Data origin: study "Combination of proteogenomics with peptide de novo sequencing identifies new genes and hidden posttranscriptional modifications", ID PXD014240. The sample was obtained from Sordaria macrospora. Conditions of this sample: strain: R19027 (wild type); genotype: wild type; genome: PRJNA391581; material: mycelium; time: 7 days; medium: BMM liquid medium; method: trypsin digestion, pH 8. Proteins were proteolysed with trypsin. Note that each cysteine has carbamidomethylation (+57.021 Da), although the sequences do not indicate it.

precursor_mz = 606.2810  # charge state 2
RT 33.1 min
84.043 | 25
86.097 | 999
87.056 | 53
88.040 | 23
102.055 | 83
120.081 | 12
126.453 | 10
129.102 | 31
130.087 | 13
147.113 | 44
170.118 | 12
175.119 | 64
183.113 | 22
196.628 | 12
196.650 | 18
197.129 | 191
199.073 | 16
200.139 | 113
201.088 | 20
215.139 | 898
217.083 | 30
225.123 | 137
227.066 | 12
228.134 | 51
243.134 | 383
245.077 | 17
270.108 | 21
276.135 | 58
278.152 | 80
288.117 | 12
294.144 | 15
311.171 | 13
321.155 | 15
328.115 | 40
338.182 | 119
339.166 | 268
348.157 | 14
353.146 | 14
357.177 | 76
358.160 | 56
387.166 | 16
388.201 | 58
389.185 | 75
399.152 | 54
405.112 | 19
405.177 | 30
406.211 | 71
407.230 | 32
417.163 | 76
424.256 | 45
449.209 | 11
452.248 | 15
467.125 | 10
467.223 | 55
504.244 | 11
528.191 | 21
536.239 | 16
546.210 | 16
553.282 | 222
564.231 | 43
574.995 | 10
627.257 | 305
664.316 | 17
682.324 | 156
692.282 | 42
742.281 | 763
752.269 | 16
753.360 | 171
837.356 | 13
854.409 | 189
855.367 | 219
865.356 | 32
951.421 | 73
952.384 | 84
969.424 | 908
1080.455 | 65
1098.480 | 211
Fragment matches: 147.11: y1+ +K | 278.15: y2+ +M | 406.21: y3+ +Q | 553.28: y4+ +F | 682.32: y5+ +E | 753.36: y6+ +A | 854.41: y7+ +T | 969.42: y8+ +D | 1098.48: y9+ +E | 243.13: b2+ +IE | 358.16: b3+ +D | 129.10: y1-H2O+ | 130.09: y1-NH3+ | 388.20: y3-H2O+ | 389.19: y3-NH3+ | 664.32: y5-H2O+ | 951.42: y8-H2O+ | 1080.46: y9-H2O+ | 225.12: b2-H2O+ | 215.14: a2+ | 199.07: internal DT-H2O | 201.09: internal AE | 217.08: internal DT | 227.07: internal ED-H2O | 245.08: internal ED | 270.11: internal DTA-H2O | 276.14: internal FQ | 288.12: internal DTA | 348.16: internal AEF | 387.17: internal EFQ-H2O | 405.18: internal EFQ | 417.16: internal EDTA | 84.04: E-H2O immonium | 86.10: L/I immonium | 88.04: D immonium | 102.06: E immonium | 120.08: F immonium
Suggested sequence: IEDTAEFQMK
Est. probability: 0.90
Theoretical neutral mass: 1210.5540 Da
Precursor mass error: -5.4 ppm
Intensity explained: 64%
Bonds covered: 9 of 9
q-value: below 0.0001
Source protein: Sulfite reductase [NADPH] subunit beta (SMACR_07163, A0A8S8ZTY8)
Observed mass: 1210.547 Da
Further peaks fit a co-eluting peptide: ELNIDCEYR, charge 2, m/z 606.27; its peaks: 175.12: y1+ | 338.18: y2+ | 357.18: b3+ | 467.22: y3+ | 627.26: y4+ | 742.28: y5+ | 855.37: y6+